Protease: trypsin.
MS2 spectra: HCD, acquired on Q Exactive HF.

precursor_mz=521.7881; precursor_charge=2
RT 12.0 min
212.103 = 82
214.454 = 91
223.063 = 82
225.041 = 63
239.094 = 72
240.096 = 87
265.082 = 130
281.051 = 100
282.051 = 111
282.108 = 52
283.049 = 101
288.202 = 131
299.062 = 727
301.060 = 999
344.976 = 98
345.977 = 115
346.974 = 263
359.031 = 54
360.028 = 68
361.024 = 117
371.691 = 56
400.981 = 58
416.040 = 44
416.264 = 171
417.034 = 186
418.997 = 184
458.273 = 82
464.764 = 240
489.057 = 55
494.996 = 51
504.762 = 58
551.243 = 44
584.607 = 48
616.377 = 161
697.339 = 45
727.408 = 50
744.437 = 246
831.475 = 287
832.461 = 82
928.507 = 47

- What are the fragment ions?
  y2: 288.202
y3: 416.264
y4: 616.377
y5: 744.437
y6: 831.475
y7^2: 464.764
b2: 212.103
y5-NH3: 727.408
b3-NH3: 282.108

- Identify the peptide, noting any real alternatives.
  NPSQK(lac)QLR
Posterior probability: 90%
Other candidates: none in contention

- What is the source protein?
  E3 ubiquitin-protein ligase TRIM38 (TRIM38, O00635), residues 46 to 53.

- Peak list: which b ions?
  b2.